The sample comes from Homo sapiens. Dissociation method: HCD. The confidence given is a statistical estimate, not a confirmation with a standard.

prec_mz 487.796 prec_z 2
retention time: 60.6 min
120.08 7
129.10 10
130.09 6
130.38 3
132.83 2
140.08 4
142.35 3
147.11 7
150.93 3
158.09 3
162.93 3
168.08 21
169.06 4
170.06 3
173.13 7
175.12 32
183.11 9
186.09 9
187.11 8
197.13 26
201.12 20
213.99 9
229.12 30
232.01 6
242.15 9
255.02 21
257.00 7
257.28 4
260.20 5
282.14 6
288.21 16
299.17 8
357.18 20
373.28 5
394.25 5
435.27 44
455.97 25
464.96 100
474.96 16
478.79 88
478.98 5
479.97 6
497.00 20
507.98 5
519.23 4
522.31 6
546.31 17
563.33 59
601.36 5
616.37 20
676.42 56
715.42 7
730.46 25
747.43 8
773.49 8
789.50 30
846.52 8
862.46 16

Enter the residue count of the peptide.
Residue count: 8.

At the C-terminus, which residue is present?
R = arginine.

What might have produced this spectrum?
QGLLQFLR [99%]

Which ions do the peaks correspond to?
  120.08 Imm-F
  158.09 a2
  168.08 b2-H2O
  169.06 b2-NH3
  175.12 y1
  186.09 b2
  242.15 int. LQ
  282.14 b3-NH3
  288.21 y2
  299.17 b3
  394.25 b4-H2O
  435.27 y3
  478.79 parent-H2O++
  522.31 b5-H2O
  546.31 y4-NH3
  563.33 y4
  676.42 y5
  789.50 y6
  846.52 y7

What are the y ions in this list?
y1, y2, y3, y4, y5, y6 and y7.